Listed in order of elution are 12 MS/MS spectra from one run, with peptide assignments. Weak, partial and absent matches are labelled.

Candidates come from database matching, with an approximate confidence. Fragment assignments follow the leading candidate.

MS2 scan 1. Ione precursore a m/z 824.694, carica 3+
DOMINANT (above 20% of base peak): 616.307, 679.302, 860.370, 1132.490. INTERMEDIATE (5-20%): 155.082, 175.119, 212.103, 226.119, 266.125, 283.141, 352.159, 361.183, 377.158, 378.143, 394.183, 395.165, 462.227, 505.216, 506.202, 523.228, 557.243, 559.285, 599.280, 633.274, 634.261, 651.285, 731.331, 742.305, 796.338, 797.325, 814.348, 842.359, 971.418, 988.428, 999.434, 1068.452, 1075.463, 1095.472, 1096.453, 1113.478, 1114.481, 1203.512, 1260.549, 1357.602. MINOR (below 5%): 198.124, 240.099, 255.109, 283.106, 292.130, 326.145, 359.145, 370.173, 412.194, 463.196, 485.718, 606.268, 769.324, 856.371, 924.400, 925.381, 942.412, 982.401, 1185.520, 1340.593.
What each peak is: 175.119: y1 +R, 361.183: y3 +GE, 462.227: y4 +T, 559.285: y5 +P, 616.307: y6 +G, 731.331: y7 +D, 860.370: y8 +E, 988.428: y9 +Q, 1075.463: y10 +S, 1132.490: y11 +G, 1203.512: y12 +A, 1260.549: y13 +G, 1357.602: y14 +P, 679.302: y14 2+, 395.165: b3 +QEH, 523.228: b4 +Q, 651.285: b5 +Q, 326.145: b5 2+, 814.348: b6 +Y, 942.412: b7 +Q, 999.434: b8 +G, 1113.478: b9 +N, 557.243: b9 2+, 599.280: y6-NH3, 842.359: y8-H2O, 971.418: y9-NH3, 485.718: y9-H2O 2+, 1114.481: y11-H2O, 1185.520: y12-H2O, 1340.593: y14-NH3, 240.099: b2-H2O, 377.158: b3-H2O, 378.143: b3-NH3, 505.216: b4-H2O, 506.202: b4-NH3, 633.274: b5-H2O, 634.261: b5-NH3, 796.338: b6-H2O, 797.325: b6-NH3, 924.400: b7-H2O, 925.381: b7-NH3, 463.196: b7-NH3 2+, 982.401: b8-NH3, 1095.472: b9-H2O, 1096.453: b9-NH3, 155.082: int(PG), 212.103: int(NP), 226.119: int(PGA), 266.125: int(HQ), 283.141: int(PGAG), 292.130: int(QY), 370.173: int(PGAGS), 394.183: int(HQQ)
Putative IDs: {"QEHQQYQGNPGAGSQEDGPTGER picked at isotope +2": "99%"}
Matched intensity: 93% | Bond coverage: 19 of 22 | Protein match: Autolysin (MMYC01_205890, A0A175W488) | Precursor neutral mass: 2471.060 Da (M+2 peak) | Order taken from the database: Q1-H3, G21-E22

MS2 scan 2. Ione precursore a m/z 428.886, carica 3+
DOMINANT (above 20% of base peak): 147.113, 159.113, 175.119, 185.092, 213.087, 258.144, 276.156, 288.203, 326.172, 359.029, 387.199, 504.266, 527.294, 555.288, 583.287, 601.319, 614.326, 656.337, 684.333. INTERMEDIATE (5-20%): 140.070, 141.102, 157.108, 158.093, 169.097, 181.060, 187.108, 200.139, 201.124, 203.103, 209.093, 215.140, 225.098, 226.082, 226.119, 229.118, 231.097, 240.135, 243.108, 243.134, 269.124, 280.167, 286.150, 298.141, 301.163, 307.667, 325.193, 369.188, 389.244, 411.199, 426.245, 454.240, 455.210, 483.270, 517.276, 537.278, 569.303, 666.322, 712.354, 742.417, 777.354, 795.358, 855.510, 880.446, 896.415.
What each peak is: 147.113: y1 +K, 276.156: y2 +E, 389.244: y3 +L, 504.266: y4 +D, 601.319: y5 +P, 301.163: y5 2+, 231.097: b2 +TE, 387.199: b3 +R, 555.288: b5 +PA, 684.333: b6 +E, 896.415: b8 +PD, 258.144: y2-H2O, 712.354: y6-H2O, 880.446: y8-H2O, 213.087: b2-H2O, 369.188: b3-H2O, 537.278: b5-H2O, 666.322: b6-H2O, 203.103: a2, 527.294: a5, 656.337: a6, 298.141: int(PAE), 326.172: int(PDL), 454.240: int(ERPA), 455.210: int(EPDL)
Putative IDs: {"TERPAEPDLEK": "99%"}
Matched intensity: 49% | Bond coverage: 8 of 10 | Protein match: 31 kDa ribonucleoprotein, chloroplastic (MMYC01_210098, A0A175VNH0) | Precursor neutral mass: 1283.636 Da | Order taken from the database: T1-E2, P4-A5

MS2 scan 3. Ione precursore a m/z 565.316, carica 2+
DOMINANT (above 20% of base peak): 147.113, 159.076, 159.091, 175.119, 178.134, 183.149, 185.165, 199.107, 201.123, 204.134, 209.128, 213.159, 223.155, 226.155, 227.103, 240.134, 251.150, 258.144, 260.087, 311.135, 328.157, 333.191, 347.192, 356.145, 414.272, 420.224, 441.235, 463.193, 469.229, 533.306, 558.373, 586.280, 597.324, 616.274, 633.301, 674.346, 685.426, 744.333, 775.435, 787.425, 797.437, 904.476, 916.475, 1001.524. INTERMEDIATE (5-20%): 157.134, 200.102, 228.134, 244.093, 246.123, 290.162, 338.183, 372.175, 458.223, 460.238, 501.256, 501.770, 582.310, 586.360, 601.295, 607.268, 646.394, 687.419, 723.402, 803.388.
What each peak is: 147.113: y1 +K, 333.191: y2 +W, 420.224: y3 +S, 533.306: y4 +I, 646.394: y5 +L, 775.435: y6 +E, 904.476: y7 +E, 1001.524: y8 +P, 226.155: b2 +KP, 597.324: b5 +EEL, 797.437: b7 +IS, 209.128: b2-NH3, 290.162: b5-H2O 2+, 347.192: b6-NH3 2+, 356.145: int(PEE), 372.175: int(EEL), 469.229: int(PEEL), 582.310: int(PEELI), 159.091: imm W
Putative IDs: {"KPEELISWK": "99%"}
Matched intensity: 40% | Bond coverage: 8 of 8 | Protein match: Nucleoside diphosphate kinase (MMYC01_204891, A0A175VZ89) | Precursor neutral mass: 1128.617 Da | Order taken from the database: none

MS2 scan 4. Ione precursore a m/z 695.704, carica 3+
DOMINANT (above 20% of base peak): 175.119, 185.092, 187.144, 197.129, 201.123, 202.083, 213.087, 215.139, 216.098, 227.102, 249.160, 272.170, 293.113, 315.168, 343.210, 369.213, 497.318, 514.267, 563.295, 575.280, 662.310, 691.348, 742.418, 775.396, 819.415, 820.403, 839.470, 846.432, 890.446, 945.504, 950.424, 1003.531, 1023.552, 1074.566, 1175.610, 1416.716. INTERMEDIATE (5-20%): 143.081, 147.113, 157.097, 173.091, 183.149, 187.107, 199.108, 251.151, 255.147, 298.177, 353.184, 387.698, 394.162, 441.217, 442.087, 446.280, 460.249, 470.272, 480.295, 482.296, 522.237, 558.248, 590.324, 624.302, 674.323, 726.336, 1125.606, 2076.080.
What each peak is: 175.119: y1 +R, 497.318: y4 +PPK, 249.160: y4 2+, 742.418: y7 +SSA, 839.470: y8 +P, 1023.552: y10 +PS, 1416.716: y13 +YET, 143.081: b2 +AA, 480.295: y4-NH3
Putative IDs: {"AAVSNILYETPSPSSAPPKR": "90%"}
Matched intensity: 19% | Bond coverage: 7 of 19 | Protein match: Acetolactate synthase small subunit, mitochondrial (MMYC01_201401, A0A175WCH9) | Precursor neutral mass: 2084.090 Da | Order taken from the database: V3-L7, Y8-T10, P11-S12, S14-A16, P17-K19

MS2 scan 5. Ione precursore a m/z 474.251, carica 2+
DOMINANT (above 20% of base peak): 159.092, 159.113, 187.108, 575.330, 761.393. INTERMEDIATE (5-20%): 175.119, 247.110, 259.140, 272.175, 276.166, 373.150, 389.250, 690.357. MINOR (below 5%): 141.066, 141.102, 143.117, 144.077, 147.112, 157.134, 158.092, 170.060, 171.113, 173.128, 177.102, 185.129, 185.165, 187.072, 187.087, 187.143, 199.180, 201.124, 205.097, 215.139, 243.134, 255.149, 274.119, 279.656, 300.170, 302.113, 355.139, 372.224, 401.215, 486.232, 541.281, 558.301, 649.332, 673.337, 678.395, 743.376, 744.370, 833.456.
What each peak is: 175.119: y1 +R, 276.166: y2 +T, 389.250: y3 +I, 575.330: y4 +W, 690.357: y5 +D, 761.393: y6 +A, 187.108: b2 +SV, 158.092: y1-NH3, 259.140: y2-NH3, 372.224: y3-NH3, 558.301: y4-NH3, 279.656: y4-NH3 2+, 743.376: y6-H2O, 744.370: y6-NH3, 159.113: a2, 143.117: int(VA-CO), 171.113: int(VA), 187.072: int(AD), 187.143: int(IT-CO), 215.139: int(IT), 272.175: int(WI-CO), 274.119: int(DW-CO), 300.170: int(WI), 302.113: int(DW), 373.150: int(ADW), 401.215: int(WIT), 486.232: int(ADWI), 159.092: imm W
Putative IDs: {"SVADWITR": "99%"}
Matched intensity: 90% | Bond coverage: 6 of 7 | Protein match: 2-methylcitrate dehydratase, mitochondrial (MMYC01_202071, A0A175WBA4) | Precursor neutral mass: 946.487 Da | Order taken from the database: S1-V2

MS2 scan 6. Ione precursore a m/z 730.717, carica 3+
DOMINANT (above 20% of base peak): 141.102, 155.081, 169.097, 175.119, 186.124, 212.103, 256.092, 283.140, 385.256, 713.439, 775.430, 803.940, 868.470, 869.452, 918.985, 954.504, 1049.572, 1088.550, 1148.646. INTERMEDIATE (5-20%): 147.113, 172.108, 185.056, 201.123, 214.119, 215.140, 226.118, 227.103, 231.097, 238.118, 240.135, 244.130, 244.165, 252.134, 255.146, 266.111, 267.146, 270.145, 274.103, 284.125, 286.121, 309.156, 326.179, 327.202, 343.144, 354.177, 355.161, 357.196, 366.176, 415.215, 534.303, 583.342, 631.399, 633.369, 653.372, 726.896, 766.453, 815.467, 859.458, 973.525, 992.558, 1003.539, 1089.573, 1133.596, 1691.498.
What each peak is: 175.119: y1 +R, 385.256: y3 +PI, 583.342: y10 2+, 726.896: y13 2+ +GMV, 775.430: y14 2+ +P, 803.940: y15 2+ +G, 918.985: y17 2+ +TE, 954.504: y18 2+ +A, 283.140: b4, 354.177: b5 +A, 653.372: y5-NH3, 766.453: y6-NH3, 992.558: y8-NH3, 1049.572: y9-NH3, 1148.646: y10-NH3, 859.458: y16-H2O 2+, 255.146: a4, 141.102: int(PA-CO), 155.081: int(GP), 169.097: int(PA), 212.103: int(GGP), 226.118: int(GPA), 227.103: int(PE), 231.097: int(TE), 252.134: int(PAT-H2O), 266.111: int(EGP-H2O), 270.145: int(PAT), 284.125: int(EGP), 286.121: int(PGM), 343.144: int(GPGM)
Putative IDs: {"AGGPATEGPGMVVGPELREPIR": "90%"}
Matched intensity: 59% | Bond coverage: 8 of 21 | Protein match: Protein transport protein SEC23 (MMYC01_205844, A0A175W4P8) | Precursor neutral mass: 2189.129 Da | Order taken from the database: A1-P4, T6-E7, G10-V12, V13-E19, P20-I21

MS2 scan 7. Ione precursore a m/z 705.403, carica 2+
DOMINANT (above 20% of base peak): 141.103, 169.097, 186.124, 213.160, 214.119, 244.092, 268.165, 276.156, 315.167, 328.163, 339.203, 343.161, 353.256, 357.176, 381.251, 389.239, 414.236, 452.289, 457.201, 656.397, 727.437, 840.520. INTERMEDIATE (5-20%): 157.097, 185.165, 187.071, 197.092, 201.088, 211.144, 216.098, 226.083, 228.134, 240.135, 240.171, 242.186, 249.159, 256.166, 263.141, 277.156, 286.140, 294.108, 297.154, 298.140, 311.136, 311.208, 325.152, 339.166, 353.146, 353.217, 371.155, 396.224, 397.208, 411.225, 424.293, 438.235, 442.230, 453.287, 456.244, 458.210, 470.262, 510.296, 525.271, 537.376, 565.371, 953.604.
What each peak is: 276.156: y2 +KE, 389.239: y3 +I, 656.397: y6 +PAV, 727.437: y7 +A, 840.520: y8 +I, 953.604: y9 +I, 214.119: b2 +NV, 328.163: b3 +N, 457.201: b4 +E, 197.092: b2-NH3, 311.136: b3-NH3, 186.124: a2, 240.135: int(APA), 268.165: int(PAV), 325.152: int(VNE-H2O), 339.166: int(NEI-H2O), 339.203: int(APAV), 343.161: int(VNE), 353.217: int(IAPA), 357.176: int(NEI), 381.251: int(PAVI), 456.244: int(VNEI), 470.262: int(NEII)
Putative IDs: {"NVNEIIAPAVIKE": "99%"}
Matched intensity: 50% | Bond coverage: 8 of 12 | Protein match: Enolase (MMYC01_204193, A0A175W3F4) | Precursor neutral mass: 1408.791 Da | Order taken from the database: N1-V2, P8-V10, K12-E13

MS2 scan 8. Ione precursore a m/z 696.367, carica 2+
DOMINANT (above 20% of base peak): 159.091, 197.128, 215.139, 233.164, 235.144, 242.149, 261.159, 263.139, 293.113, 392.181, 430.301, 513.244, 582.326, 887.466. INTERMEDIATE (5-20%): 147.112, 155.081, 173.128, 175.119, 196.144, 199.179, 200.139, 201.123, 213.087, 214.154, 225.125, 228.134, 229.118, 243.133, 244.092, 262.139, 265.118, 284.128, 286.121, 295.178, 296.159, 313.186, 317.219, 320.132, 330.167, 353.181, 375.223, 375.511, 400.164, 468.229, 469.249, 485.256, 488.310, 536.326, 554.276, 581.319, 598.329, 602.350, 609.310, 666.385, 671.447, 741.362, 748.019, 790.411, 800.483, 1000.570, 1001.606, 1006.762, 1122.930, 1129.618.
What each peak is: 147.112: y1 +K, 262.139: y2 +D, 375.223: y3 +L, 488.310: y4 +L, 602.350: y5 +N, 790.411: y7 +GM, 887.466: y8 +P, 263.139: b2 +VY, 392.181: b3 +E, 235.144: a2, 286.121: int(PGM), 400.164: int(PGMN), 513.244: int(PGMNL)
Putative IDs: {"VYELPGMNLLDK": "99%"}
Matched intensity: 36% | Bond coverage: 9 of 11 | Protein match: Eukaryotic translation initiation factor 3 subunit B (PRT1, A0A175VUQ0) | Precursor neutral mass: 1390.719 Da | Order taken from the database: V1-Y2, G6-M7

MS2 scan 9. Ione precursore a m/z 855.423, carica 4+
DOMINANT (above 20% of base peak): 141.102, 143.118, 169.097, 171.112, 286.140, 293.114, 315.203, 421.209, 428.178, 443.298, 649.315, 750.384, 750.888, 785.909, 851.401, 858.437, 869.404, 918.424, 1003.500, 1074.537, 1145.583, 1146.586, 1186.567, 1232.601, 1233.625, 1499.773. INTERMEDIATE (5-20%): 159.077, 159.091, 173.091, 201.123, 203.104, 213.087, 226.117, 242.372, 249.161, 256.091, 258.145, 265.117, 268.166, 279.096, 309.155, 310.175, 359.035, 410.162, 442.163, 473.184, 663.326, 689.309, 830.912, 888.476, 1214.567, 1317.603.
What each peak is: 315.203: y3 +PAK, 443.298: y4 +K, 888.476: y8, 1003.500: y9 +D, 1074.537: y10 +A, 1145.583: y11 +A, 1232.601: y12 +S, 1499.773: y15 +PAV, 750.384: y15 2+, 785.909: y16 2+ +A, 171.112: b2 +GL, 286.140: b3 +D, 869.404: b8, 201.123: y2-NH3, 851.401: b8-H2O, 143.118: a2, 258.145: a3, 141.102: int(AP-CO), 159.077: int(TG), 169.097: int(AP), 265.117: int(YT), 268.166: int(PAV), 279.096: int(DY), 293.114: int(YE), 421.209: int(YTGV), 428.178: int(YYT), 442.163: int(DYY), 750.888: y15 2+ isotope, 1146.586: y11 isotope
Putative IDs: {"GLDYYTGVIYEVVTEGSAPAVSAADDSKDKPAK picked at isotope +2": "90%"}
Matched intensity: 68% | Bond coverage: 12 of 32 | Protein match: histidine--tRNA ligase (MMYC01_200543, A0A175WIG8) | Precursor neutral mass: 3417.663 Da (M+2 peak) | Order taken from the database: G1-L2, Y4-V8, I9-S17, P19-V21, D26-D29, P31-K33

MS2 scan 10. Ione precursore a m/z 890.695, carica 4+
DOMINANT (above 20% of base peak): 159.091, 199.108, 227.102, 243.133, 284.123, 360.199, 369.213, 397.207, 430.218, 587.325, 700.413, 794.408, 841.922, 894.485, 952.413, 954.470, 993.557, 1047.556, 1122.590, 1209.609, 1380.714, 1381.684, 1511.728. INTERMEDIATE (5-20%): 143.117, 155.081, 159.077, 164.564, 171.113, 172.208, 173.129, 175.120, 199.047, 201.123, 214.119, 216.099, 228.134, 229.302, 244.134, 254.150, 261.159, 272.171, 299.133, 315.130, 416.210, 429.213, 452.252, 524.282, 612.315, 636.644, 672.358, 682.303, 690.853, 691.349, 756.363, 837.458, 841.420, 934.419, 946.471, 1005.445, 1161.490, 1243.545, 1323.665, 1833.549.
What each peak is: 175.120: y1 +R, 360.199: y4 +GAG, 587.325: y6 +NI, 700.413: y7 +L, 837.458: y8 +H, 894.485: y9 +G, 993.557: y10 +V, 1122.590: y11 +E, 1209.609: y12 +S, 1323.665: y13 +N, 1380.714: y14 +G, 690.853: y14 2+, 1511.728: y15 +M, 756.363: y15 2+, 841.420: y17 2+ +GL, 954.470: y19 2+ +PE, 636.644: y19 3+, 159.077: b2 +SA, 952.413: b9, 299.133: b4-H2O, 934.419: b9-H2O, 1005.445: b10-H2O, 143.117: int(AV-CO), 171.113: int(AV), 173.129: int(SL-CO), 199.108: int(PE-CO), 201.123: int(SL), 227.102: int(PE), 228.134: int(LN), 243.133: int(EL), 284.123: int(PEG), 397.207: int(GLPE), 244.134: int(EL) isotope, 691.349: y14 2+ isotope, 841.922: y17 2+ isotope
Putative IDs: {"SATGYTELEASSLAVGLPEGLMGNSEVGHLNIGAGR picked at isotope +2": "90%"}
Matched intensity: 64% | Bond coverage: 16 of 35 | Protein match: 2,3-bisphosphoglycerate-independent phosphoglycerate mutase (MMYC01_206046, A0A175VZ47) | Precursor neutral mass: 3558.751 Da (M+2 peak) | Order taken from the database: S1-A2, T3-E9, A10-L17, P18-E19, G20-L21, N31-I32, G33-G35

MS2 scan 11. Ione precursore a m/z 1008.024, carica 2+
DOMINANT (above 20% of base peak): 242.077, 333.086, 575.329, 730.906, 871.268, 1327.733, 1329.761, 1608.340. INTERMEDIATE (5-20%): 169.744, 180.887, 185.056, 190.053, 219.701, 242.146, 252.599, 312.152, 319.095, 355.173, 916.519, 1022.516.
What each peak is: 575.329: y5, 916.519: y8 +VLE, 1327.733: y12, 333.086: b3 +DC[Carbamidomethyl]G
Putative IDs: {"DC[Carbamidomethyl]GILQPNSLVLEGPVFR picked at isotope +1": "60%", "anything else": "40%"}
Precursor neutral mass: 2014.033 Da (M+1 peak)

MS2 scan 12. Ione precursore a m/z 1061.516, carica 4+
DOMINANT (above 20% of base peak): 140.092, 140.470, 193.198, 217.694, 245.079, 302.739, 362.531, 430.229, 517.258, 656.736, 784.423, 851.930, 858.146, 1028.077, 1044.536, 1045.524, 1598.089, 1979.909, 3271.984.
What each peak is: 430.229: y4, 517.258: y5 +S, 784.423: y8 +PAV, 1044.536: y10 +PY
Putative IDs: {"LGLDGC[Carbamidomethyl]LEGIDAVPC[Carbamidomethyl]YGYHVIYLGDEVAFPYPAVSPEGK picked at isotope +2": "60%", "anything else": "40%"}
Precursor neutral mass: 4242.035 Da (M+2 peak)

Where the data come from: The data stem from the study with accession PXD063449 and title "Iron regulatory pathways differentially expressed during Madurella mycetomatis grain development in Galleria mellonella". This one is from Madurella mycetomatis. Sample details: strain: MM55; material: mycelia; treatment: iron limitation; time: 7 days; medium: iron-deplete yeast nitrogen base with glucose and glutamine, pH 6.5; extract: SDS lysate, FASP tryptic digest. The enzyme used for digestion was trypsin. Which instrument and fragmentation? Q Exactive and HCD.